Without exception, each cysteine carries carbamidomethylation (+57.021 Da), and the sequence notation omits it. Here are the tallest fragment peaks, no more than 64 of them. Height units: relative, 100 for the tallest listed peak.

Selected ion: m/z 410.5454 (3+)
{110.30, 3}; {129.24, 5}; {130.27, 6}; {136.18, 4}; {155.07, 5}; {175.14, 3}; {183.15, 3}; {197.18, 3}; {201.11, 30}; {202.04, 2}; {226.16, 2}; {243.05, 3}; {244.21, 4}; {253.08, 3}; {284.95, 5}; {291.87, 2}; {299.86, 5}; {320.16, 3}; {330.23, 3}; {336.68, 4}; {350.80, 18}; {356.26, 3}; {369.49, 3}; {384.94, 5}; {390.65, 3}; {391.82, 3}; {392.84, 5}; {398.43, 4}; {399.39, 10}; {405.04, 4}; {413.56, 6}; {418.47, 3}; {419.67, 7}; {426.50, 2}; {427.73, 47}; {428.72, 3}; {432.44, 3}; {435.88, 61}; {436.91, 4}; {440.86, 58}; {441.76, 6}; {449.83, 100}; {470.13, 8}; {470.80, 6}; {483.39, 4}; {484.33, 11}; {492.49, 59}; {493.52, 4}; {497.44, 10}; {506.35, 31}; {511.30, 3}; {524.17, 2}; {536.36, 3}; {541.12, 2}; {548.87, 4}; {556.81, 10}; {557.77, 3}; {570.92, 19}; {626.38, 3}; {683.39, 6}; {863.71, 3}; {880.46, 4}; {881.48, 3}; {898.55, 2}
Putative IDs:
1) RRSEGGGPTIEA [high]
Mass error: -1.3 ppm | Intensity explained: 43% | Cleavages seen: 5 of 11 | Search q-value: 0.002 | Observed mass: 1228.614 Da | Order not shown by the fragments: R1-G7
Fragment assignments:
449.83  b9²⁺
440.86  b9-H2O²⁺
506.35  b10²⁺
201.11  y2-H2O or b3²⁺
570.92  b11²⁺
350.80  b7²⁺
399.39  b8²⁺
497.44  b10-H2O²⁺
511.30  b4-H2O
898.55  b9

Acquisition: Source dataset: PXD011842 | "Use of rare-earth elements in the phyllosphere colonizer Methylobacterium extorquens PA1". The sample was prepared from Methylorubrum extorquens PA1. Sample details: strain: PA1; material: bacterial cells; setting: in planta (Arabidopsis thaliana phyllosphere). Enzyme used for proteolysis: trypsin. Setup: Orbitrap Fusion, HCD. Fragment masses are of low resolution, good to about 0.5 m/z.